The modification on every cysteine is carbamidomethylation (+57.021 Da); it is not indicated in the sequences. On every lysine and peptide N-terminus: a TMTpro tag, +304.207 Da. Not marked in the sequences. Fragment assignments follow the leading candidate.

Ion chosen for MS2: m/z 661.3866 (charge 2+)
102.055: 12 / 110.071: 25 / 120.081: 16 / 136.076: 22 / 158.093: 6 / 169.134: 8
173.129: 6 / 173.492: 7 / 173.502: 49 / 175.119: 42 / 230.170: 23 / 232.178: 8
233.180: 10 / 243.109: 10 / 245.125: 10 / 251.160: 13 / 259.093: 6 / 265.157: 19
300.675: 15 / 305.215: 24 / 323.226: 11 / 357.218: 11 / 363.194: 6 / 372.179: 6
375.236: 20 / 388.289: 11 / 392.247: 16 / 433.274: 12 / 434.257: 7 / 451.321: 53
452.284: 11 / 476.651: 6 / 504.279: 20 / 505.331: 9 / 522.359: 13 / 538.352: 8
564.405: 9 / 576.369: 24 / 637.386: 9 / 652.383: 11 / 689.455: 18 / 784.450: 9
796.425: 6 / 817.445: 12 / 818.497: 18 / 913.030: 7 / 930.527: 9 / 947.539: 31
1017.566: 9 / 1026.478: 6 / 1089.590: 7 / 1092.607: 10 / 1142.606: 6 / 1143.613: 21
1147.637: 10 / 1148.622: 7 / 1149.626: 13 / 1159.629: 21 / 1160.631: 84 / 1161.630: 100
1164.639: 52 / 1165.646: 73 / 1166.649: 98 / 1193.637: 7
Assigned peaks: {"immonium E": 102.055, "y1-NH3": 158.093, "y1": 175.119, "y2-NH3": 245.125, "whole tag": 305.215, "LEE internal": 372.179, "y3": 375.236, "b1": 392.247, "y4": 504.279, "b2": 505.331, "b3": 576.369, "parent-H2O++": 652.383, "b4": 689.455, "y7": 817.445, "b5": 818.497, "y8": 930.527, "b6": 947.539}
Matches: {"SIALEEISR": "99%"}
Mods: only the fixed ones | Precursor error: +1.0 ppm | Cleavages seen: 7 of 8 | Protein's organism: Mus musculus | Precursor neutral mass: 1320.759 Da | Termini: one end was not made by the enzyme

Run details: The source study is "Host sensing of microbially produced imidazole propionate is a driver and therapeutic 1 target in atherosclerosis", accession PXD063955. Organism(s): Mus musculus. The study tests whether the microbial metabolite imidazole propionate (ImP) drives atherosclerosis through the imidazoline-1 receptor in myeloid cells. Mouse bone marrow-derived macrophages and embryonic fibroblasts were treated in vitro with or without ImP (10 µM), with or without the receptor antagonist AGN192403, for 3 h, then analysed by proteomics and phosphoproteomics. The proteins underwent trypsin digestion. The spectra come from Orbitrap Fusion, and fragmentation was by HCD.